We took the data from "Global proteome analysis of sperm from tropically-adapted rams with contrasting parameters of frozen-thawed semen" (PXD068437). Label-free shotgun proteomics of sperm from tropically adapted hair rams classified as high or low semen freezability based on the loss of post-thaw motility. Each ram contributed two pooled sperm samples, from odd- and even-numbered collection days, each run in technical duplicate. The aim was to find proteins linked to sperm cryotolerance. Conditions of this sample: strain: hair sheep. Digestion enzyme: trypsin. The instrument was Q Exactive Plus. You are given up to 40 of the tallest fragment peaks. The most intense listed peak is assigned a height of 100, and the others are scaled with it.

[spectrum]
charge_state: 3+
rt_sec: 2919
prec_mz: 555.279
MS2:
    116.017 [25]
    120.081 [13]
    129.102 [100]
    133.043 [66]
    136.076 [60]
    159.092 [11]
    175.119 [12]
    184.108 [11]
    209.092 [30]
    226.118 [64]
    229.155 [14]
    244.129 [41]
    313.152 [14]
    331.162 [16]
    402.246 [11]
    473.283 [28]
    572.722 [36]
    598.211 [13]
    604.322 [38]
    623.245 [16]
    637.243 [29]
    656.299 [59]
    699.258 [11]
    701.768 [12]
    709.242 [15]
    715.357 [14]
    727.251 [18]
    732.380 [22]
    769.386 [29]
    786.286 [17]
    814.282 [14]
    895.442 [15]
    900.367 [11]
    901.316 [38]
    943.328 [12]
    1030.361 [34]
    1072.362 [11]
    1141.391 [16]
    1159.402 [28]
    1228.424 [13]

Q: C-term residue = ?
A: Arginine, i.e. R.

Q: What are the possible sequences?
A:
* GRSPEEIYQMALNR (very high)

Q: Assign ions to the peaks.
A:
mz,ion
136.076,Imm-Y
175.119,y1
402.246,y3
473.283,y4
604.322,y5
656.299,b6
715.357,y6-NH3
732.380,y6
769.386,b7
895.442,y7